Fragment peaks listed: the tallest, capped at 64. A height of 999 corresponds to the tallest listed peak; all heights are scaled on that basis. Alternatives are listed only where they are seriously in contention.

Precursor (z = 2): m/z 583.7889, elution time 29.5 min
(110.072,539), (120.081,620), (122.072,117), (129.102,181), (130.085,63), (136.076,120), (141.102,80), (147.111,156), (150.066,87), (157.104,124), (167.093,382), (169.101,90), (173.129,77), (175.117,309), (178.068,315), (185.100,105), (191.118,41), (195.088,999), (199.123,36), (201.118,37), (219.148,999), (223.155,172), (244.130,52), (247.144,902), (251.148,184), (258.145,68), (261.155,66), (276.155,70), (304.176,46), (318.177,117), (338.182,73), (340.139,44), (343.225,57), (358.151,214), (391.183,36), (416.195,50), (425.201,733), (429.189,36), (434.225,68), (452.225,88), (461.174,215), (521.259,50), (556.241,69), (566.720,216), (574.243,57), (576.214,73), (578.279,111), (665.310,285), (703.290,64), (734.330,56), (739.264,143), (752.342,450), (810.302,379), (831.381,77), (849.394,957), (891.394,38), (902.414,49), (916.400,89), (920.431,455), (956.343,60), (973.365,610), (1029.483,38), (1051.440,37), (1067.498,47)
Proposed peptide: VFAPSSGSSAEK (confidence 99%)
Modifications: none
Theoretical neutral mass: 1165.5615 Da
Precursor mass error: +1.5 ppm
Matched intensity: 50%
Cleavages seen: 10 of 11
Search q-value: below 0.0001
Precursor neutral mass: 1165.563 Da
Marked peaks:
(110.072,539) = ?, (120.081,620) = imm(F), (122.072,117) = ?, (129.102,181) = y1-H2O, (130.085,63) = y1-NH3, (136.076,120) = ?, (141.102,80) = ?, (147.111,156) = y1, (150.066,87) = ?, (157.104,124) = ?, (167.093,382) = ?, (169.101,90) = ?, (173.129,77) = ?, (175.117,309) = ?, (178.068,315) = ?, (185.100,105) = ?, (191.118,41) = ?, (195.088,999) = ?, (199.123,36) = ?, (201.118,37) = ?, (219.148,999) = a2, (223.155,172) = ?, (244.130,52) = ?, (247.144,902) = b2, (251.148,184) = ?, (258.145,68) = y2-H2O, (261.155,66) = ?, (276.155,70) = y2, (304.176,46) = ?, (318.177,117) = b3, (338.182,73) = ?, (340.139,44) = ?, (343.225,57) = ?, (358.151,214) = ?, (391.183,36) = ?, (416.195,50) = y9-H2O^2, (425.201,733) = y9^2, (429.189,36) = ?, (434.225,68) = y4, (452.225,88) = ?, (461.174,215) = ?, (521.259,50) = y5, (556.241,69) = ?, (566.720,216) = ?, (574.243,57) = ?, (576.214,73) = ?, (578.279,111) = y6, (665.310,285) = y7, (703.290,64) = ?, (734.330,56) = y8-H2O, (739.264,143) = ?, (752.342,450) = y8, (810.302,379) = ?, (831.381,77) = y9-H2O, (849.394,957) = y9, (891.394,38) = ?, (902.414,49) = y10-H2O, (916.400,89) = ?, (920.431,455) = y10, (956.343,60) = ?, (973.365,610) = ?, (1029.483,38) = ?, (1051.440,37) = ?, (1067.498,47) = y11

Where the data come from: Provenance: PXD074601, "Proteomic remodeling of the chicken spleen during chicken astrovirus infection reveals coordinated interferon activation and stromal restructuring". The biological material was derived from Gallus gallus. The study asks how chicken astrovirus infection, linked to white chick syndrome, changes the spleen proteome. Twenty-one-day-old specific-pathogen-free White Leghorn chickens were orally infected with the virus or given PBS, and spleens taken 4 days later were compared by label-free quantitative proteomics and integrated with earlier RNA-seq data. Experimental condition: strain: specific-pathogen-free White Leghorn; material: spleen; time: 4 days post-infection. Proteolysis: trypsin. Spectrometer: Q Exactive.